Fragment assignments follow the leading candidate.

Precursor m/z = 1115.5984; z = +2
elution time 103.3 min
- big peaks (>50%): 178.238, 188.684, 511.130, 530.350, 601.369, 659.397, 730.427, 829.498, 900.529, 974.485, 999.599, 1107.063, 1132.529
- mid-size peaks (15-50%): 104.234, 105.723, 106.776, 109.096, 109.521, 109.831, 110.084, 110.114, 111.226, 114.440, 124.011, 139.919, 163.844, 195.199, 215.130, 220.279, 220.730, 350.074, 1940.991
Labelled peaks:
601.369,y5
974.485,y9
659.397,b5
730.427,b6 +A
829.498,b7 +V
900.529,b8 +A
999.599,b9 +V
1107.063,prec-NH3++
Possible peptides:
  (+229.16)-GTGLTAVAVQEGNSDVVEVR 90%
PTMs: a TMT 6/10/11-plex tag on the N-terminus | Elemental formula: C91[13C]4H161N26[15N]O34 | Calculated mass: 2229.1804 Da | Intensity explained: 34% | Cleavages seen: 7 of 19 | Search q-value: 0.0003 | Source protein: Sushi domain containing 2 (SUSD2, A0ABI7ZJR8) | Measured neutral mass: 2229.182 Da | Order not shown by the fragments: G1-T5, Q10-E11, G12-D15, V16-R20

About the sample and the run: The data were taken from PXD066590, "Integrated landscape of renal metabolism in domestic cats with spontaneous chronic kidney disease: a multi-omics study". Sampled organism(s): Felis catus. The study profiles metabolic reprogramming in the kidneys of domestic cats with spontaneous chronic kidney disease, comparing healthy controls, early-stage (IRIS 1/2) and late-stage (IRIS 3/4) CKD. Renal cortex and medulla proteomes were measured with TMT 6-plex multiplexing, with pooled reference channels in every set, alongside serum metabolomics and tissue RNA-seq. The sample: material: kidney cortex. Protease used: trypsin. The experiment used Orbitrap Fusion Lumos as its mass spectrometer.